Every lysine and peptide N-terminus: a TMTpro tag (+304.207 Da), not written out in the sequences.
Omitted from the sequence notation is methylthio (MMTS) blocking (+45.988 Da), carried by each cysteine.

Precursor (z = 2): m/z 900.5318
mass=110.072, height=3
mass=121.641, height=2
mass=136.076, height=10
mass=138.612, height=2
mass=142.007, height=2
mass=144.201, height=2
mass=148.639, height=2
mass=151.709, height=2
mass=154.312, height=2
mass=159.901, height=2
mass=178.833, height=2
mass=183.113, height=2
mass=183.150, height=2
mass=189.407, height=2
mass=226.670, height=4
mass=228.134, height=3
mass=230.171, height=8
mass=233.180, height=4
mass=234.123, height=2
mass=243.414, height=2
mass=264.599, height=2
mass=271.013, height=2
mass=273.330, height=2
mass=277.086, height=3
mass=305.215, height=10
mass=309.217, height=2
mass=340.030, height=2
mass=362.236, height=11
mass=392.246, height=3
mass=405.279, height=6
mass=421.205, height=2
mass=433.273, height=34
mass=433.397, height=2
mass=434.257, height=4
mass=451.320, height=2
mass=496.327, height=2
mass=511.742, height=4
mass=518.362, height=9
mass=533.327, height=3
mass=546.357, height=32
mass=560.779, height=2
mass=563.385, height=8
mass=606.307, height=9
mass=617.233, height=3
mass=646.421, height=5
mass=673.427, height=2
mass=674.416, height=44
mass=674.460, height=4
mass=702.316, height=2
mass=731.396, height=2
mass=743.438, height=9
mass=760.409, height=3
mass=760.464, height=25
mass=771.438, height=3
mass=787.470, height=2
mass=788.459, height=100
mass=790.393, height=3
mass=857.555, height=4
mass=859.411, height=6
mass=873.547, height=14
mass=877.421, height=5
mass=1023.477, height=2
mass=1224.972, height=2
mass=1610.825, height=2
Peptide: QIQNERLYK
Certainty: 80%
Observed mass: 1799.049 Da
Peak assignments:
mz,ion
136.076,Y immonium
305.215,intact tag
405.279,a1
433.273,b1
451.320,y1
518.362,a2
546.357,b2
646.421,a3
674.416,b3
760.464,a4
771.438,b4-NH3
788.459,b4

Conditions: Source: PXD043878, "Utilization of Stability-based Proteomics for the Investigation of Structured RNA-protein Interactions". The specimen is from Homo sapiens. Recorded for this sample: strain: LNCaP; material: nuclear lysate. The enzyme used for digestion was trypsin. Instrument and fragmentation method: Orbitrap Exploris 480, HCD.